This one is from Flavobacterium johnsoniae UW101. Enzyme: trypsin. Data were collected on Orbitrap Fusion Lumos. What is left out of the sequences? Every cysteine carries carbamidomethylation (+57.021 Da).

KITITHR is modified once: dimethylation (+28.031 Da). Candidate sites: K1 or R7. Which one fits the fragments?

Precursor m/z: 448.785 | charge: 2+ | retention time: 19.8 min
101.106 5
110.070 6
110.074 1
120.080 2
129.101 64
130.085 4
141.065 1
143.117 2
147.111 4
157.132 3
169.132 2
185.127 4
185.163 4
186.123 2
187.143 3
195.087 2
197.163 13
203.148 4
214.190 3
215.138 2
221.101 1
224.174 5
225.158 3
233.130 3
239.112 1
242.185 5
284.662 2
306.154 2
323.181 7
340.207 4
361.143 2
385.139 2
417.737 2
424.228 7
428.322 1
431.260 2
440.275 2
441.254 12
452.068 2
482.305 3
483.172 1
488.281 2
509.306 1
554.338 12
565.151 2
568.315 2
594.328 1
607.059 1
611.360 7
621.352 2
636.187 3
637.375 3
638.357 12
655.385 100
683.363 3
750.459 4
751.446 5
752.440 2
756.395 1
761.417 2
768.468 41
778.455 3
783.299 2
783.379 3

Modification at R7 explains y3 at 441.254, y5 at 655.385 and y6 at 768.468; modification at K1 does not. site: R7 | peptide: KITITHR(me2).

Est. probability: 0.90
Peak labels: 203.148 [y1], 340.207 [y2], 441.254 [y3], 554.338 [y4], 655.385 [y5], 768.468 [y6], 242.185 [b2], 186.123 [y1-NH3], 323.181 [y2-NH3], 424.228 [y3-NH3], 637.375 [y5-H2O], 638.357 [y5-NH3], 750.459 [y6-H2O], 751.446 [y6-NH3], 224.174 [b2-H2O], 225.158 [b2-NH3], 101.106 [a1], 214.190 [a2], 440.275 [precursor-NH3^2+], 187.143 [IT-CO internal], 215.138 [IT internal], 221.101 [TH-H2O internal], 239.112 [TH internal], 110.070 [immonium H]